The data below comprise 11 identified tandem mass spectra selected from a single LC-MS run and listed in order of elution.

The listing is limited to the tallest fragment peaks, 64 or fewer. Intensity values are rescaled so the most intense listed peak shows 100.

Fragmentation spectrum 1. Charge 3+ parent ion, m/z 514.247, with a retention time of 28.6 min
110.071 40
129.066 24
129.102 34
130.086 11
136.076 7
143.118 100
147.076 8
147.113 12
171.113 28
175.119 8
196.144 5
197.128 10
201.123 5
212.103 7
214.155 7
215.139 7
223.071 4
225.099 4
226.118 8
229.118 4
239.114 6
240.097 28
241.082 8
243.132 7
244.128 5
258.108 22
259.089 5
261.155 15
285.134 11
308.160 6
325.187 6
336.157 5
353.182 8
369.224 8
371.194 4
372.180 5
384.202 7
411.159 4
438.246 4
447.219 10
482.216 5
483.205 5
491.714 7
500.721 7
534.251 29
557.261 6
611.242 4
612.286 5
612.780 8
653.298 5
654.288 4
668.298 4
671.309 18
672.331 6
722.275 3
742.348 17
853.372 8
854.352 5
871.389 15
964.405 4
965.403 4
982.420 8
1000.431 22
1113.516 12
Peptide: AVEQIEEAHSGENK
Reliability: 99%
Observed mass: 1539.719 Da
Fragment ions: {"143.118": "a2", "110.071": "immonium H", "129.102": "y1-H2O", "534.251": "y5", "171.113": "b2", "240.097": "EQ-H2O internal", "258.108": "EQ internal", "1000.431": "y9", "671.309": "y6", "742.348": "y7", "261.155": "y2", "871.389": "y8", "147.113": "y1", "1113.516": "y10", "130.086": "y1-NH3", "447.219": "y4", "853.372": "y8-H2O", "612.780": "y11-NH3++", "982.420": "y9-H2O", "353.182": "EQI-H2O internal", "491.714": "y9-H2O++", "500.721": "y9++", "243.132": "IE internal", "215.139": "IE-CO internal", "557.261": "y10++", "201.123": "VE-CO internal", "336.157": "y6++", "244.128": "y2-NH3", "612.286": "y11-H2O++", "653.298": "y6-H2O", "225.099": "HS internal", "371.194": "EQI internal", "229.118": "VE internal", "411.159": "HSGE internal", "654.288": "y6-NH3"}

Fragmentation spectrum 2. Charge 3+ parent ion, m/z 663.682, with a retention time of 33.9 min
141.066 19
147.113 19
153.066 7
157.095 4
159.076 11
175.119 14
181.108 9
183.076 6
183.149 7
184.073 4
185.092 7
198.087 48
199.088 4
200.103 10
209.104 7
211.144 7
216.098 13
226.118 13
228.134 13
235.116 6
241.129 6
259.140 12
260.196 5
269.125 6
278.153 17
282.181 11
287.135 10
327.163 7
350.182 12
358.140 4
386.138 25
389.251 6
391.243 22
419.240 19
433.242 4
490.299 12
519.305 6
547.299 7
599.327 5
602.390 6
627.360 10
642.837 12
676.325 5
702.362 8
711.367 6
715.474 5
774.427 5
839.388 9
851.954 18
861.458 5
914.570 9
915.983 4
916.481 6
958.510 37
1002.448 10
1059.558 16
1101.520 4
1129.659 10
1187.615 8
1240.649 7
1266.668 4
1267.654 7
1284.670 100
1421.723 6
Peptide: GTGAPLAHPQTPSFHTTLR
Reliability: 99%
Source protein: Uncharacterized protein (IQCN, A0AC11ESG5)
Observed mass: 1988.024 Da
Fragment ions: {"1284.670": "y11", "198.087": "b3-H2O", "958.510": "y8", "419.240": "PLAH internal", "141.066": "b2-H2O", "851.954": "y15++", "1059.558": "y9", "175.119": "y1", "216.098": "b3", "226.118": "PQ internal", "259.140": "a4", "490.299": "y4", "642.837": "y11++", "282.181": "APL internal", "159.076": "b2", "627.360": "y5", "287.135": "b4", "181.108": "AH-CO internal", "702.362": "y12-H2O++", "1187.615": "y10", "185.092": "PS internal", "1267.654": "y11-NH3", "211.144": "PL internal", "183.149": "PL-CO internal", "209.104": "AH internal", "1421.723": "y12", "711.367": "y12++", "269.125": "b4-H2O", "389.251": "y3", "916.481": "y17++ M+1", "861.458": "y7", "774.427": "y6", "199.088": "b3-H2O M+1", "1266.668": "y11-H2O", "915.983": "y17++", "157.095": "PS-CO internal"}

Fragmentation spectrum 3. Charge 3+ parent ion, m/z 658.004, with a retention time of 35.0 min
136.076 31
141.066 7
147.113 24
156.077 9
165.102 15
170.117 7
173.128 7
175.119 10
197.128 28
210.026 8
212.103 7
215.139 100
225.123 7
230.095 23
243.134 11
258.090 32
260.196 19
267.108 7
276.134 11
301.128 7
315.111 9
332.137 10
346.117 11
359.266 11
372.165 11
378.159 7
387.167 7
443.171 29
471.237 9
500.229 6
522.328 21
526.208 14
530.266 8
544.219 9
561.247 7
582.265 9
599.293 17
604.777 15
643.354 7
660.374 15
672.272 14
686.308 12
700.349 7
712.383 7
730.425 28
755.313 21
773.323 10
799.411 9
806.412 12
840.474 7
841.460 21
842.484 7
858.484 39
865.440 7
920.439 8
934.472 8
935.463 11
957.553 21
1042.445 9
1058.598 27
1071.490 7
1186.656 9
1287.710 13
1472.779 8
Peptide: ELPC[Carbamidomethyl]GQTQTVQAHYVLK
Reliability: 99%
Observed mass: 1970.990 Da
Fragment ions: {"215.139": "a2", "858.484": "y7", "258.090": "PC[Carbamidomethyl] internal", "136.076": "immonium Y", "443.171": "PC[Carbamidomethyl]GQ internal", "730.425": "y6", "1058.598": "y9", "147.113": "y1", "230.095": "PC[Carbamidomethyl]-CO internal", "522.328": "y4", "841.460": "y7-NH3", "957.553": "y8", "260.196": "y2", "672.272": "PC[Carbamidomethyl]GQTQ internal", "1287.710": "y11", "359.266": "y3", "243.134": "b2", "372.165": "AHY internal", "346.117": "C[Carbamidomethyl]GQ internal", "471.237": "AHYV internal", "544.219": "PC[Carbamidomethyl]GQT internal", "315.111": "PC[Carbamidomethyl]G internal", "1186.656": "y10", "1472.779": "y13", "301.128": "HY internal", "225.123": "b2-H2O", "865.440": "y15++", "500.229": "QAHY internal"}

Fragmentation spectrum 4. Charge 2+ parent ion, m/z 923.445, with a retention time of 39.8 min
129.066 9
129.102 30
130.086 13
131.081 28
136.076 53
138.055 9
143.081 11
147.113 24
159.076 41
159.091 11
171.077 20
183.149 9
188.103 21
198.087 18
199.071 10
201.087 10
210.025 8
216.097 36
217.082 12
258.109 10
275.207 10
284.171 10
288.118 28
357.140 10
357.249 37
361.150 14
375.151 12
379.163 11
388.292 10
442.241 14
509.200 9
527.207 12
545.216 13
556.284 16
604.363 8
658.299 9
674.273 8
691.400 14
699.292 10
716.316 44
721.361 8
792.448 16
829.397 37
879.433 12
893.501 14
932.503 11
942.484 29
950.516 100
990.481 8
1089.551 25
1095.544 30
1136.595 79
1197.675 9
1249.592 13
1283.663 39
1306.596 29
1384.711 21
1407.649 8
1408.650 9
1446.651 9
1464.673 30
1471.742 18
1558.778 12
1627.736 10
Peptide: SAESSTFWGTTSSELKK
Reliability: 99%
Observed mass: 1844.875 Da
Fragment ions: {"950.516": "y9", "1136.595": "y10", "159.076": "b2", "1283.663": "y11", "129.102": "y1-H2O", "288.118": "b3", "131.081": "a2", "147.113": "y1", "1384.711": "y12", "1471.742": "y13", "792.448": "y7", "691.400": "y6", "893.501": "y8", "545.216": "b6-H2O", "130.086": "y1-NH3", "375.151": "b4", "217.082": "ES internal", "1558.778": "y14", "159.091": "immonium W", "932.503": "y9-H2O", "275.207": "y2", "388.292": "y3", "201.087": "AE internal", "357.140": "b4-H2O", "199.071": "ES-H2O internal", "604.363": "y5"}
Another precursor seems to contribute: NTYGTGC[Carbamidomethyl]FLLC[Carbamidomethyl]NTGHK, charge 2, m/z 921.92; its peaks: b2 216.097, y2 284.171, b3 379.163, y4 442.241, y5 556.284, y6 716.316, y7 829.397, y8 942.484, y9 1089.551, y11 1306.596, y12 1407.649, y13 1464.673, y14 1627.736

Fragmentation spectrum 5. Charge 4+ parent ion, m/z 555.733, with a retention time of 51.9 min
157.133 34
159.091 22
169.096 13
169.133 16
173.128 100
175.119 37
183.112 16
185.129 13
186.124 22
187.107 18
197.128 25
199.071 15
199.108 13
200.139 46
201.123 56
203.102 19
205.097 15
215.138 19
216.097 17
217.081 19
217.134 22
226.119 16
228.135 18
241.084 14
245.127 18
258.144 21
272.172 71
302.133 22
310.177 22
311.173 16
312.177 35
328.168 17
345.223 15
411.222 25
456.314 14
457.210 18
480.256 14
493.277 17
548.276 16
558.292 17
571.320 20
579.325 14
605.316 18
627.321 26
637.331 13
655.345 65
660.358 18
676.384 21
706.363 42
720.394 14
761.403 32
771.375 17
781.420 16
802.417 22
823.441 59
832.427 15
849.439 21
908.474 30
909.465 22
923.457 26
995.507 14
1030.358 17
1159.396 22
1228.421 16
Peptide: SSEESHEDEEC[Carbamidomethyl]VFPFTYK
Reliability: 90%
Source protein: Binder of sperm 1 (rsvp14, B7VBV2)
Observed mass: 2218.903 Da
Fragment ions: {"655.345": "y5", "411.222": "y3", "802.417": "y6", "310.177": "y2", "1159.396": "b10", "558.292": "y4", "1030.358": "b9", "637.331": "y5-H2O"}

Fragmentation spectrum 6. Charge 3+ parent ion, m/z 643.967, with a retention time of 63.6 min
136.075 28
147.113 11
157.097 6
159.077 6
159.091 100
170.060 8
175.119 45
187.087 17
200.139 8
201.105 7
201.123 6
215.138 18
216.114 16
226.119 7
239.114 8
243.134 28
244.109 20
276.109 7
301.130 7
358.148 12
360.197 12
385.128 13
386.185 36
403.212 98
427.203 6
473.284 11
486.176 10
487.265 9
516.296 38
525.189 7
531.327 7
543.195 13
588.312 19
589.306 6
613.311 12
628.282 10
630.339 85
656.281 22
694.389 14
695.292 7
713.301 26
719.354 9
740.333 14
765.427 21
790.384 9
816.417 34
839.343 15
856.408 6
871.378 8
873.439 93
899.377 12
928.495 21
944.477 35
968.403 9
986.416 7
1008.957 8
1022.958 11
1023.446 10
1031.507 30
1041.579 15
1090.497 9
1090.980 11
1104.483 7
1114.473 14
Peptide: SC[Carbamidomethyl]HTGLGWSAGWNIPMR
Reliability: 99%
Observed mass: 1928.879 Da
Fragment ions: {"159.091": "immonium W", "403.212": "y3", "873.439": "y7", "630.339": "y5", "175.119": "y1", "516.296": "y4", "386.185": "y3-NH3", "944.477": "y8", "816.417": "y6", "1031.507": "y9", "713.301": "b7", "656.281": "b6", "244.109": "GW internal", "216.114": "GW-CO internal", "1114.473": "b11", "543.195": "b5", "385.128": "b3", "358.148": "GWN internal", "899.377": "b8", "613.311": "y5-NH3", "628.282": "a6", "486.176": "b4", "968.403": "b9-H2O", "239.114": "HT internal", "525.189": "b5-H2O", "986.416": "b9", "695.292": "b7-H2O", "301.130": "WN internal", "159.077": "TG internal", "856.408": "y7-NH3"}

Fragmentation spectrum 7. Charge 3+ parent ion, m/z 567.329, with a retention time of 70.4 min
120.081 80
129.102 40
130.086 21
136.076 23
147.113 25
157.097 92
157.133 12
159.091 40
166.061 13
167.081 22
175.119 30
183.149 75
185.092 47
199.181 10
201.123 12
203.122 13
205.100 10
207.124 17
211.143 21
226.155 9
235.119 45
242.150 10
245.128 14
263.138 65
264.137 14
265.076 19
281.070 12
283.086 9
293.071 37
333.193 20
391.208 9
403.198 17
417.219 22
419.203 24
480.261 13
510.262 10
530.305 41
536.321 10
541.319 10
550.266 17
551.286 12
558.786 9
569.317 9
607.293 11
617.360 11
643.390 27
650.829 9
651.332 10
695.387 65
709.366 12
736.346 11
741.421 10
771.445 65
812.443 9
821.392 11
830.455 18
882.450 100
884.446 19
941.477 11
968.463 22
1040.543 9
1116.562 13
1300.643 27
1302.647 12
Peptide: KELTVTSAVGALLQNR
Reliability: 90%
Observed mass: 1698.965 Da
Fragment ions: {"771.445": "y7", "530.305": "y4", "175.119": "y1", "643.390": "y5", "417.219": "y3", "830.455": "b8", "741.421": "b7-H2O", "1040.543": "b11-NH3", "812.443": "b8-H2O"}

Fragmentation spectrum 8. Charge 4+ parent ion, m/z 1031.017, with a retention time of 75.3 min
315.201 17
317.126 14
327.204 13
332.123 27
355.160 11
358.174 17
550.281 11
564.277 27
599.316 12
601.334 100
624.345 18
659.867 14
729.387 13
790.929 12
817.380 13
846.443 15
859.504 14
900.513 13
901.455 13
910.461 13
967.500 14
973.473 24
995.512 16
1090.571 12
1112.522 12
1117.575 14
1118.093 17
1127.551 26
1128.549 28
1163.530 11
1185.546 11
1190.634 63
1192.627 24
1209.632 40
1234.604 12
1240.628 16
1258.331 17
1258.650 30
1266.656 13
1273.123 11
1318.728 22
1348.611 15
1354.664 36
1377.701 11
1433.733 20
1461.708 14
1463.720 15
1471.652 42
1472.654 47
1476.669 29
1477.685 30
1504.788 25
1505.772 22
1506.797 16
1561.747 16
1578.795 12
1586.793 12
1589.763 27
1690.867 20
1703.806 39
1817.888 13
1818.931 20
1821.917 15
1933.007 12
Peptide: DSFPEQLRPDYQLNPSGIMLESVADKPVHQQPPYPK
Reliability: 90%
Source protein: Uncharacterized protein (A0AC11E2M7)
Observed mass: 4120.039 Da
Fragment ions: {"601.334": "y5", "1190.634": "y10", "1209.632": "y22++", "1703.806": "b14", "1477.685": "b12 M+1", "1476.669": "b12", "1589.763": "b13", "332.123": "b3-H2O", "1504.788": "y13", "973.473": "b8", "1318.728": "y11", "1433.733": "y12", "1690.867": "y15", "624.345": "PEQLR internal", "358.174": "PPY internal", "1348.611": "b11", "1117.575": "y20++", "659.867": "y11++", "729.387": "y6", "1266.656": "y23++", "817.380": "b7", "901.455": "y16-H2O++", "910.461": "y16++", "1933.007": "y17", "355.160": "PEQ internal", "1185.546": "b10"}

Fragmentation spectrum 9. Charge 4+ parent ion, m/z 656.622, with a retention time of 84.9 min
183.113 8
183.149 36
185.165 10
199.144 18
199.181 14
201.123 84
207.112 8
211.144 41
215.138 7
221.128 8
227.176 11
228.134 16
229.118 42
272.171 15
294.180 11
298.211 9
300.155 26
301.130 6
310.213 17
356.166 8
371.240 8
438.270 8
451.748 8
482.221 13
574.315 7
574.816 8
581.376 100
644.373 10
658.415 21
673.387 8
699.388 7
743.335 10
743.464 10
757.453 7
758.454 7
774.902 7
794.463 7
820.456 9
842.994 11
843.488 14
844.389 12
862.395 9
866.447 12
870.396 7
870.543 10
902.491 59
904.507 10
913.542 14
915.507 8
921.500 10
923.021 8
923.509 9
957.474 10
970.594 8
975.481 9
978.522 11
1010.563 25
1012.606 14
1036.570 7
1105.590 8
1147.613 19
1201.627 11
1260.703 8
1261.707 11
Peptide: DLLPLVQC[Carbamidomethyl]PTLIIHGEKDPLVPR
Reliability: 99%
Observed mass: 2622.459 Da
Fragment ions: {"581.376": "y5", "201.123": "a2", "229.118": "b2", "1010.563": "y9", "1147.613": "y10", "310.213": "PLV internal", "272.171": "y2", "978.522": "y17-NH3++", "842.994": "y15++", "1261.707": "y11 M+1", "574.816": "y10++ M+1", "1260.703": "y11", "371.240": "y3", "438.270": "PLVQ internal", "1036.570": "y18++", "574.315": "y10++", "794.463": "y14++"}

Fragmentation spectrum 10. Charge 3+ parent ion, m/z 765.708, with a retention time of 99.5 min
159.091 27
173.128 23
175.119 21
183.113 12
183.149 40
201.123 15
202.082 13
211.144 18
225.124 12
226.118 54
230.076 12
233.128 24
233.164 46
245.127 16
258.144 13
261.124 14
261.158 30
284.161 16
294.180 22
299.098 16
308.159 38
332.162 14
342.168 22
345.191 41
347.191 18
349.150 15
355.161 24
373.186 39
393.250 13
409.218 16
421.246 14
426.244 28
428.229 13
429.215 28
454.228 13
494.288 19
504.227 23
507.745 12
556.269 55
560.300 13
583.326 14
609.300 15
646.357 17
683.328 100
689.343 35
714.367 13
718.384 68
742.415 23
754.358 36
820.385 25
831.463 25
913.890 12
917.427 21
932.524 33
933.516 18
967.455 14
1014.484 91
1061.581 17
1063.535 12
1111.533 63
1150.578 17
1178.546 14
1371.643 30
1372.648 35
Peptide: [Gln->pyro-Glu]-QVPLPAGFMPYPPYAPC[Carbamidomethyl]PPGR
Reliability: 99%
Observed mass: 2294.102 Da
Fragment ions: {"683.328": "y6", "1014.484": "y9", "1111.533": "y10", "556.269": "y10++", "226.118": "PAG internal", "373.186": "PAGF internal", "308.159": "b3", "754.358": "y7", "1372.648": "y12 M+1", "1371.643": "y12", "429.215": "PPYA internal", "426.244": "y4", "504.227": "PAGFM internal", "342.168": "y6++", "917.427": "y8", "175.119": "y1", "646.357": "b7", "409.218": "y4-NH3", "332.162": "PYA internal", "421.246": "b4", "583.326": "PLPAGF internal", "393.250": "a4", "183.113": "a2", "507.745": "y9++"}

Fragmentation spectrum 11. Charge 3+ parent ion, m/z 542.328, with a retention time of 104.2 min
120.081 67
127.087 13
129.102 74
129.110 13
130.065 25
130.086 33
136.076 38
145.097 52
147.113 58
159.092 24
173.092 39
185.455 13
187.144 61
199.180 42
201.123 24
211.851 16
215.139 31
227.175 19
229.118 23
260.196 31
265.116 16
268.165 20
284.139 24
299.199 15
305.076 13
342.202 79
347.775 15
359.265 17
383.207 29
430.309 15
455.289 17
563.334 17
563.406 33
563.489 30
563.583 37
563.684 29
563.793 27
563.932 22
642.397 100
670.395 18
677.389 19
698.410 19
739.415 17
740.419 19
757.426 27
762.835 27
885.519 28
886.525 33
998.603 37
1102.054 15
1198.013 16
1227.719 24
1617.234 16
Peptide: ATILDIIKDPWVLK
Reliability: 99%
Source protein: Testis specific serine kinase 4 (TSSK4, A0AC11BAS1)
Observed mass: 1623.962 Da
Fragment ions: {"642.397": "y5", "342.202": "ILD internal", "129.102": "y1-H2O", "147.113": "y1", "145.097": "a2", "173.092": "b2", "998.603": "y8", "130.086": "y1-NH3", "260.196": "y2", "383.207": "PWV internal", "885.519": "y7", "757.426": "y6", "159.092": "immonium W", "268.165": "b3-H2O", "455.289": "ILDI internal", "359.265": "y3", "739.415": "y6-H2O"}

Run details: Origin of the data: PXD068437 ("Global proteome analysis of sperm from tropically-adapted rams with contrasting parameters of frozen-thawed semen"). The sample was obtained from Ovis aries. Label-free shotgun proteomics of sperm from tropically adapted hair rams classified as high or low semen freezability based on the loss of post-thaw motility. Each ram contributed two pooled sperm samples, from odd- and even-numbered collection days, each run in technical duplicate. The aim was to find proteins linked to sperm cryotolerance. Recorded for this sample: strain: hair sheep. Digestion of the proteins employed trypsin. Data acquired on Q Exactive Plus.